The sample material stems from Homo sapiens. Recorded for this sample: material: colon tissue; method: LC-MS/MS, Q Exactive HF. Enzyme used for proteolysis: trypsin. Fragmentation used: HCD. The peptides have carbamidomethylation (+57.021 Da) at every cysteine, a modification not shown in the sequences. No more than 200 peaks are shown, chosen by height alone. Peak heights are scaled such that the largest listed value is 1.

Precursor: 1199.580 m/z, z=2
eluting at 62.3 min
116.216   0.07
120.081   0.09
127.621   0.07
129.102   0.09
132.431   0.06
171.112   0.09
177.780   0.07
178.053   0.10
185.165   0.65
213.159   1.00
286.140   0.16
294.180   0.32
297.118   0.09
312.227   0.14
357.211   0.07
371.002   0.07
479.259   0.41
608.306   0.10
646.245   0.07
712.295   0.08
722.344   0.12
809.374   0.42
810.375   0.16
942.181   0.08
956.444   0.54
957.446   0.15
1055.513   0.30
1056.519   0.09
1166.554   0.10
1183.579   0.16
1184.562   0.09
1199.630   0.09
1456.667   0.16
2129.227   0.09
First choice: IVVADSNNQCIQVFSNEGQFK with an M+1 precursor - 0.85
Mods: only the fixed ones | Chemical formula: C103H161N29O35S | Calculated monoisotopic mass: 2396.1431 Da | Matched intensity: 80% | Backbone bonds with an ion: 10 of 20 | Protein's organism: Homo sapiens | Observed mass: 2397.145 Da (M+1 peak) | Order not fixed by the main ion series: I1-V2, A4-I11, G18-Q19, F20-K21
Assigned peaks: 120.081: Imm-F, 129.102: y1-H2O, 171.112: internal VA, 185.165: a2, 213.159: b2, 286.140: internal VAD, 294.180: y2, 312.227: b3, 479.259: y4, 608.306: y5, 722.344: y6, 809.374: y7, 810.375: y7 13C, 956.444: y8, 957.446: y8 13C, 1055.513: y9, 1056.519: y9 13C, 1166.554: y10-NH3, 1183.579: y10